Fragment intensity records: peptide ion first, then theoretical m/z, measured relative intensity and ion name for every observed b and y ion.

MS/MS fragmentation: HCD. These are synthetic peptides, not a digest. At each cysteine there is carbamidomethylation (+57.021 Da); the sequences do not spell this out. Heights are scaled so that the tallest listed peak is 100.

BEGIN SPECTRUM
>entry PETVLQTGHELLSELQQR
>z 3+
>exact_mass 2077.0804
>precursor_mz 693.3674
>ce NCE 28
mz, abundance, annotation
175.119, 6, y1
227.103, 57, b2
303.178, 6, y2
328.150, 22, b3
427.219, 11, b4
431.236, 10, y3
437.243, 2, y7++
482.248, 11, b9++
540.303, 7, b5
544.320, 13, y4
546.770, 44, b10++
603.312, 32, b11++
626.836, 8, y10++
655.347, 6, y11++
659.854, 14, b12++
668.361, 5, b6
673.363, 13, y5
703.370, 4, b13++
705.870, 14, y12++
760.395, 46, y6
767.891, 5, b14++
769.900, 18, y13++
824.433, 3, b15++
826.430, 43, b8
826.442, 43, y14++
873.479, 26, y7
875.976, 24, y15++
888.462, 3, b16++
926.500, 100, y16++
986.563, 13, y8
991.021, 31, y17++
1115.605, 8, y9
1205.616, 2, b11
1252.664, 1, y10
1309.686, 2, y11
1318.700, 2, b12
1410.734, 2, y12
END SPECTRUM

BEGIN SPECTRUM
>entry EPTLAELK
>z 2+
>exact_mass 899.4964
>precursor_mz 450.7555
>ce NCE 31
mz, abundance, annotation
147.113, 30, y1
227.103, 2, b2
260.197, 45, y2
287.184, 4, y5++
337.708, 4, y6++
386.234, 11, y7++
389.239, 18, y3
441.234, 3, b4
460.277, 100, y4
512.271, 2, b5
573.361, 34, y5
674.408, 51, y6
END SPECTRUM

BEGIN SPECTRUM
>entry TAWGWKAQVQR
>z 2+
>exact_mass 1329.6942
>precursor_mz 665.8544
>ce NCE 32
mz, abundance, annotation
173.092, 13, b2
175.119, 40, y1
303.178, 9, y2
359.171, 6, b3
365.222, 8, y6++
402.246, 10, y3
416.193, 25, b4
458.262, 10, y7++
486.772, 30, y8++
530.305, 18, y4
579.812, 100, y9++
601.342, 81, y5
615.331, 30, y10++
729.437, 72, y6
801.404, 3, b7
915.516, 30, y7
929.463, 4, b8
972.537, 80, y8
1028.531, 2, b9
1156.590, 5, b10
1158.617, 19, y9
1229.654, 1, y10
END SPECTRUM

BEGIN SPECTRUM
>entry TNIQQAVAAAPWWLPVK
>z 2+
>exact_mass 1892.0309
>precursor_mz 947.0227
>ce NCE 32
mz, abundance, annotation
147.113, 12, y1
216.098, 100, b2
246.181, 3, y2
329.182, 30, b3
343.234, 73, y3
456.318, 31, y4
457.241, 17, b4
585.299, 11, b5
642.397, 14, y5
656.336, 20, b6
755.405, 7, b7
826.442, 5, b8
828.477, 3, y6
897.479, 5, b9
925.529, 53, y7
968.516, 4, b10
996.567, 29, y8
1067.604, 29, y9
1138.641, 50, y10
1237.709, 31, y11
1251.648, 1, b12
1308.746, 26, y12
1436.805, 12, y13
1564.863, 4, y14
END SPECTRUM

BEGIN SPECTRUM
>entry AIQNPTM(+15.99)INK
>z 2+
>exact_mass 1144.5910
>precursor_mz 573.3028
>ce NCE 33
mz, abundance, annotation
147.113, 70, y1
185.128, 35, b2
261.156, 30, y2
313.187, 21, b3
360.191, 25, y6++
374.240, 12, y3
521.275, 14, y4
622.323, 12, y5
719.376, 100, y6
833.419, 46, y7
END SPECTRUM

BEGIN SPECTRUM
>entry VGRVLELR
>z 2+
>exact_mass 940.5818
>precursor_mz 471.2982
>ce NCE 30
mz, abundance, annotation
157.097, 3, b2
175.119, 30, y1
288.203, 100, y2
313.198, 10, b3
327.700, 1, b6++
393.253, 4, y6++
412.267, 3, b4
417.246, 4, y3
421.764, 3, y7++
525.351, 7, b5
530.330, 11, y4
629.398, 17, y5
654.393, 86, b6
767.477, 14, b7
785.499, 5, y6
END SPECTRUM